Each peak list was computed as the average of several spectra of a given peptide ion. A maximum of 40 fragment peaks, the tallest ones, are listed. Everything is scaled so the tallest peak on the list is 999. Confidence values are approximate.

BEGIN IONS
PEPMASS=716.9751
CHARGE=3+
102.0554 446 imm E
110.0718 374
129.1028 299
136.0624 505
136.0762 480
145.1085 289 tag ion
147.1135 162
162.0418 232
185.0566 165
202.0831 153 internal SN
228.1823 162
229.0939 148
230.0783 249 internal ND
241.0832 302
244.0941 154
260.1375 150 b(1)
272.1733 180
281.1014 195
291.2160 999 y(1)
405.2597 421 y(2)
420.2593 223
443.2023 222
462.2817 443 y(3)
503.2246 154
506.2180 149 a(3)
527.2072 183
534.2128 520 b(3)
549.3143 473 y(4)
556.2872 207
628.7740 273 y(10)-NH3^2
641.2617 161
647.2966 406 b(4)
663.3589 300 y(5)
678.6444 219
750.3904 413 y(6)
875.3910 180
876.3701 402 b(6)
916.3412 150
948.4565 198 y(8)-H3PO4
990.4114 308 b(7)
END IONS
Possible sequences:
1. [iTRAQ4plex]-DNC[Carbamidomethyl]INDNIS[Phospho]ESNSGNK[iTRAQ4plex], good
Modified residues: an iTRAQ 4-plex tag on the N-terminus, carbamidomethylation on C3, phosphorylation on S9 and an iTRAQ 4-plex tag on K16 | Chemical formula: C75[13C]6H134N25[15N]2O37PS | Calculated monoisotopic mass: 2147.9034 Da | Backbone bonds with an ion: 11 of 15

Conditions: Species of origin: Plasmodium falciparum. Method used for fragmentation: HCD.